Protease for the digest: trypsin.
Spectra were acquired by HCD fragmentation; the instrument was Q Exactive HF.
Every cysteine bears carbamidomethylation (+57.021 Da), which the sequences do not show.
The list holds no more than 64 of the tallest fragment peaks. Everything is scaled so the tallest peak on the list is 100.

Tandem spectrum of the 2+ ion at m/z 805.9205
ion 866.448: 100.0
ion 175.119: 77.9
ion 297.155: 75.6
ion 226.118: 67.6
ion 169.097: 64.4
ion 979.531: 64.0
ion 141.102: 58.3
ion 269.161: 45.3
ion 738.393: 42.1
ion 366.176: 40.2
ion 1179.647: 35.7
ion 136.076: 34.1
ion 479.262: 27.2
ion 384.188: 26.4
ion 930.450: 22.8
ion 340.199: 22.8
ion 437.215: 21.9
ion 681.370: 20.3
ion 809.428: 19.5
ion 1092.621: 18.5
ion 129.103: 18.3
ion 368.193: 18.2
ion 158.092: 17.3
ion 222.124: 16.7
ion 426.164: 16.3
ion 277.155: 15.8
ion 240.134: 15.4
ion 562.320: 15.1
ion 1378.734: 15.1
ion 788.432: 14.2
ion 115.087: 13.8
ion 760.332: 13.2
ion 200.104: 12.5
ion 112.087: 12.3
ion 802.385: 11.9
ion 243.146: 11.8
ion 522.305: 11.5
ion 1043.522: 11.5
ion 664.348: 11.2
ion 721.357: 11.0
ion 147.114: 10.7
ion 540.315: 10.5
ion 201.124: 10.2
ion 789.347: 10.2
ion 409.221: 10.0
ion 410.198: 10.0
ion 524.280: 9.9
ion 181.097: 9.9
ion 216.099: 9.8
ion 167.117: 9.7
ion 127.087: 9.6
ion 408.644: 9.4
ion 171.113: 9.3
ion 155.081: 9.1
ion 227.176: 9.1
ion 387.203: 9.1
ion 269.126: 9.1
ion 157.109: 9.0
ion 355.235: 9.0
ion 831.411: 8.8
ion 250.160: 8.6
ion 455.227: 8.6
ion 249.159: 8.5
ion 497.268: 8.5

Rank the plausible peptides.
APAGASIIGAGPPGTAM(+15.99)R
Confidence: probable
Also possible: -

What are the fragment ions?
imm. R-NH3 = 112.087, a2 = 141.102, y1-H2O = 157.109, y1-NH3 = 158.092, b2 = 169.097, y1 = 175.119, int(AGA) = 200.104, int(GAS) = 216.099, b3-H2O = 222.124, int(PAG) = 226.118, b3 = 240.134, a4 = 269.161, b4 = 297.155, a5 = 340.199, int(IIGA) = 355.235, b5 = 368.193, int(PAGAS) = 384.188, y9²⁺ = 437.215, b6 = 455.227, int(PAGASI) = 497.268, y7-CH4SO = 681.370, y8-CH4SO = 738.393, y8 = 802.385, y9-CH4SO = 809.428, y10-CH4SO = 866.448, y10 = 930.450, y11-CH4SO = 979.531, y11 = 1043.522, y12-CH4SO = 1092.621, y13-CH4SO = 1179.647